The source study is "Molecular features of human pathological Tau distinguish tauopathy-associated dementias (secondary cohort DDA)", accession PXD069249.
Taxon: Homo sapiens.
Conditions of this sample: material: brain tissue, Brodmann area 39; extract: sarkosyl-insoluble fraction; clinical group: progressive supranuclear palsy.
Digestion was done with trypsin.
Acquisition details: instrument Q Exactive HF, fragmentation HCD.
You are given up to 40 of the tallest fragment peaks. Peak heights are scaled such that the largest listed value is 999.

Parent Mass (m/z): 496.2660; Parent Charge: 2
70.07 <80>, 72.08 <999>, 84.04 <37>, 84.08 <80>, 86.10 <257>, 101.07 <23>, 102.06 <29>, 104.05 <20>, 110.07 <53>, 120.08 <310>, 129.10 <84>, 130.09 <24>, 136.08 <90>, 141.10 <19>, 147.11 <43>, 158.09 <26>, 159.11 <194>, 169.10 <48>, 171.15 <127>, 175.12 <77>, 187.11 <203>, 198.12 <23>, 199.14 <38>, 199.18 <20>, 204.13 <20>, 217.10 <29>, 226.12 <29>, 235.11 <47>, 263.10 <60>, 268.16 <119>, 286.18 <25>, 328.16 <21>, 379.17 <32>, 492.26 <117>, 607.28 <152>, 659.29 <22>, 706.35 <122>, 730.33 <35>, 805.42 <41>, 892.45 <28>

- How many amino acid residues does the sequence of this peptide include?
  Length: 9 residues.

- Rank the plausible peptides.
  #1 VSVVDLTCR, 99%

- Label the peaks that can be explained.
  * 72.08 = imm(V)
* 86.10 = imm(L/I)
* 187.11 = b2
* 159.11 = a2
* 607.28 = y5
* 171.15 = internal-VV-CO
* 706.35 = y6
* 268.16 = b3-H2O
* 492.26 = y4
* 175.12 = y1
* 169.10 = b2-H2O
* 805.42 = y7
* 199.14 = internal-VV
* 379.17 = y3
* 892.45 = y8
* 158.09 = y1-NH3
* 286.18 = b3